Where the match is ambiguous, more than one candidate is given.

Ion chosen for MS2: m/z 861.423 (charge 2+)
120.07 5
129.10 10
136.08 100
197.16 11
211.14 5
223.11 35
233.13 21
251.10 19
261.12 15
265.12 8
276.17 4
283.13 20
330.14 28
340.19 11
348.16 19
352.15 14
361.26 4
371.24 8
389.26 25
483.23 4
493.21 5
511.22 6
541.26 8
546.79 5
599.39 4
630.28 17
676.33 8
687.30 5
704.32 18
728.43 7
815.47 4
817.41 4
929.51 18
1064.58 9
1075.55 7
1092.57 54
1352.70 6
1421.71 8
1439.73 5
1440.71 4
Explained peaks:
y(1) +T: 120.07
y(2) +Y: 283.13
y(5) +PYS: 630.28
b(2) +KF: 276.17
b(3) +L: 389.26
b(5) +PL: 599.39
b(6) +E: 728.43
b(7) +S: 815.47
b(8) +N: 929.51
b(9) +Y: 1092.57
b(9)++: 546.79
b(11) +PY: 1352.70
b(12) +S: 1439.73
y(2)-H2O: 265.12
y(3)-H2O: 352.15
b(3)-H2O: 371.24
b(9)-NH3: 1075.55
b(12)-H2O: 1421.71
a(3): 361.26
a(9): 1064.58
int. LP: 211.14
int. YS-CO: 223.11
int. YP-CO: 233.13
int. YS: 251.10
int. YP: 261.12
int. PYS-H2O: 330.14
int. PLE: 340.19
int. PYS: 348.16
int. YPYS: 511.22
int. PLESN: 541.26
int. PLESNY: 704.32
Imm-Y: 136.08
Candidate sequences: {"KFLPLESNYPYSYT": 0.99}
Elemental formula: C83H116N16O24
Monoisotopic mass: 1720.8348 Da
Share of listed intensity explained: 91%
Backbone bonds with an ion: 10 of 13
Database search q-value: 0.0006
Neutral mass: 1720.831 Da
Cleavage: one end was not made by the enzyme
Order taken from the database: K1-F2, P4-L5, P10-Y11

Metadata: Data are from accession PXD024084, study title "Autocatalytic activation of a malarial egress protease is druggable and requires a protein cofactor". Organism(s): Plasmodium falciparum 3D7. Recorded for this sample: material: schizonts (in human erythrocytes); extract: anti-HA immunoprecipitate, SDS-PAGE gel band; fraction: gel band H. The protease here was trypsin. Acquisition details: instrument Orbitrap Fusion Lumos, fragmentation HCD.